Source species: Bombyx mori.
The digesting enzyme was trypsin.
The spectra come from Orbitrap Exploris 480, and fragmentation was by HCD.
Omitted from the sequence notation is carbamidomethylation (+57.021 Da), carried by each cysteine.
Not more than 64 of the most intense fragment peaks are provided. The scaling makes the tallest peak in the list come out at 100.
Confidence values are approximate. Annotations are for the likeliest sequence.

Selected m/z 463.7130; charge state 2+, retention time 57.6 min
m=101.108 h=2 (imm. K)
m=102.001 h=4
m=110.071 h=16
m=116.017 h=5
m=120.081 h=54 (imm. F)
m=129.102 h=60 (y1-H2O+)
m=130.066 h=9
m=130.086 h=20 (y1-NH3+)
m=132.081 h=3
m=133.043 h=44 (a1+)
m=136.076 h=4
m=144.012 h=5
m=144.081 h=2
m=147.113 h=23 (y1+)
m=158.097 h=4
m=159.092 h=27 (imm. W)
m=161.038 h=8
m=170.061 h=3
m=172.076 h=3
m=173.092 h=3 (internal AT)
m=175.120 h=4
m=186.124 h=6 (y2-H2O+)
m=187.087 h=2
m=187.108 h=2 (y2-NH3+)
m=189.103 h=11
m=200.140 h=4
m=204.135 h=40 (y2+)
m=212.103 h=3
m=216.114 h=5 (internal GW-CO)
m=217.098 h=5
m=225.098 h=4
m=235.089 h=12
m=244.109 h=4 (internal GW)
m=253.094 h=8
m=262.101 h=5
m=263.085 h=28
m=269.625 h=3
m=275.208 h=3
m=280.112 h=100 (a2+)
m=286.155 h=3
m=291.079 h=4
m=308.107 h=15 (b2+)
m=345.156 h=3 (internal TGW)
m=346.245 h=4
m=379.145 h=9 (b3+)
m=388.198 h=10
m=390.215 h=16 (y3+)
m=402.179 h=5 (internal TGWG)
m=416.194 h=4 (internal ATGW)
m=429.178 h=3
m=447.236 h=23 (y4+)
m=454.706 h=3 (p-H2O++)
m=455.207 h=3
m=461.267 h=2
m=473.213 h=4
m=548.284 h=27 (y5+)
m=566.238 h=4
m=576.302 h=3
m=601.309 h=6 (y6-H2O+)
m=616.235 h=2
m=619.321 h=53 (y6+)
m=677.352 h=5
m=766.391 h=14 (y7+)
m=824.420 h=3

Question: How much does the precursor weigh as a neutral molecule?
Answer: It is 925.411 Da, since (m/z − 1.00728) × 2 gives that value.

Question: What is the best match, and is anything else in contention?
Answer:
  CFATGWGK - almost certain, 99%

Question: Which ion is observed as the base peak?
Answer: The peak at m/z 280.112 comes from a2+, that is, the first 2 residues (CF), charge 1+, minus CO.

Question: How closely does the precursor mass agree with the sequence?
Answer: The theoretical m/z is 463.7131, which gives an error of -0.2 ppm.

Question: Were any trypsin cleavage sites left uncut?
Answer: It has none.